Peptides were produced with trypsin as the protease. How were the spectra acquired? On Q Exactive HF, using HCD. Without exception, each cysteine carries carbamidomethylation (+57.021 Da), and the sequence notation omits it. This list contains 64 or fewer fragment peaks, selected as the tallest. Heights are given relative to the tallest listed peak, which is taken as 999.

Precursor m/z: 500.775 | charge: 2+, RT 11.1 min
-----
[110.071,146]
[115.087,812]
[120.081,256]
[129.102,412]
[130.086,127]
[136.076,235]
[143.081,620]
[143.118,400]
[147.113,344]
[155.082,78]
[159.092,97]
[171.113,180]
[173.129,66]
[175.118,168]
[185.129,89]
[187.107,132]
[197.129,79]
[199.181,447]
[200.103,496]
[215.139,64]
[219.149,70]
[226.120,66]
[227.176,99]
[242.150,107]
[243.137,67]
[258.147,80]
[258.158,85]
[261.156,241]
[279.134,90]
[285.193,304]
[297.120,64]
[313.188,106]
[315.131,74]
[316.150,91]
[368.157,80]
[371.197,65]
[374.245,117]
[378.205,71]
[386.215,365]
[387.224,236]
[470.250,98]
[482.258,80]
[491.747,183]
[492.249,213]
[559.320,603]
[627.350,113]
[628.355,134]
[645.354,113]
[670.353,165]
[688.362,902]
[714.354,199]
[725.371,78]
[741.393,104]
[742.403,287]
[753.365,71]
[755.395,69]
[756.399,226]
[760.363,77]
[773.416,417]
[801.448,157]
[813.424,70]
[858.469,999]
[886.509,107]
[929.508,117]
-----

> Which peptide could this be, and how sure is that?
* AAGLEGQLNK	99%

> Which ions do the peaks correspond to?
- 147.113: y1
- 261.156: y2
- 559.320: y5
- 688.362: y6
- 801.448: y7
- 858.469: y8
- 929.508: y9
- 143.081: b2
- 200.103: b3
- 313.188: b4
- 129.102: y1-H2O
- 130.086: y1-NH3
- 670.353: y6-H2O
- 115.087: a2
- 285.193: a4
- 143.118: GL-CO internal
- 171.113: GL internal
- 242.150: QL internal
- 297.120: EGQ-H2O internal
- 315.131: EGQ internal

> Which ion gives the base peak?
m/z 858.469 is identified as y8, representing the last 8 residues (GLEGQLNK), charge 1+.

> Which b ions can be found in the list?
b2, b3 and b4.

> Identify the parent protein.
Lamin-B2 (F2P81_025318, A0A6A4RV99), residues 132 to 141; it is shared, with other genes numbering 2.

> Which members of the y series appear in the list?
y1, y2, y5, y6, y7, y8 and y9.